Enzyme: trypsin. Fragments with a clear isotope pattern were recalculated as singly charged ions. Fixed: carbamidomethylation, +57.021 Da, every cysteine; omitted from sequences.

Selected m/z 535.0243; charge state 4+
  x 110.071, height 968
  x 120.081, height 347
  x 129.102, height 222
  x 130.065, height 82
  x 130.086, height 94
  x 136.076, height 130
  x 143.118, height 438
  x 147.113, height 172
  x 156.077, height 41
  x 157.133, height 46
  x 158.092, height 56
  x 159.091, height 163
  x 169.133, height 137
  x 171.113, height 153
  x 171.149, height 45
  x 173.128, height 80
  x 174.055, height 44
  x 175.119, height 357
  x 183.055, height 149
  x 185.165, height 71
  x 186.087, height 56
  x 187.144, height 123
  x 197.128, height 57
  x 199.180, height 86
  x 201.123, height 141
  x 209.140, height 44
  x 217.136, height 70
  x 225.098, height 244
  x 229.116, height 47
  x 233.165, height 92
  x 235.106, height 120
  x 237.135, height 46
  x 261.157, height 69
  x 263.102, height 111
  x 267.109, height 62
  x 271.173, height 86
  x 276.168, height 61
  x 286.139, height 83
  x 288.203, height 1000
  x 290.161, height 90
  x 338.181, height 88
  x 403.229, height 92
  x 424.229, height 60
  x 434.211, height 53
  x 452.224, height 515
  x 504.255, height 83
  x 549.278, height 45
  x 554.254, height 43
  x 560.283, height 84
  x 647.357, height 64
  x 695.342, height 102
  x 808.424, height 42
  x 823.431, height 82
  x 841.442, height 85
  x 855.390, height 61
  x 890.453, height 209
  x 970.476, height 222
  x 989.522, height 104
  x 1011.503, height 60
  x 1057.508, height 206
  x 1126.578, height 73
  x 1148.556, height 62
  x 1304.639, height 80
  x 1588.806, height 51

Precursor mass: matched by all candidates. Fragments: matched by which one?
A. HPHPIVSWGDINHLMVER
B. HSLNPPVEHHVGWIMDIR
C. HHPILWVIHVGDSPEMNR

Answer: B, HSLNPPVEHHVGWIMDIR.

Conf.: 0.99
Fragment assignments: 288.203 = y2 | 110.071 = Imm-H | 452.224 = b4 | 175.119 = y1 | 225.098 = b2 | 890.453 = y7 | 159.091 = Imm-W | 201.123 = internal SL | 169.133 = internal PV-CO | 989.522 = y8 | 403.229 = y3 | 338.181 = b3 | 271.173 = y2-NH3 | 560.283 = internal PPVEH | 173.128 = internal SL-CO | 1304.639 = b12 | 1126.578 = y9 | 647.357 = y5 | 1148.556 = b10 | 267.109 = internal EH | 424.229 = a4 | 1011.503 = b9 | 197.128 = internal PV | 158.092 = y1-NH3 | 434.211 = b4-H2O | 1588.806 = y13 | 229.116 = internal VE | 237.135 = internal HV | 549.278 = b5 | 209.140 = internal HV-CO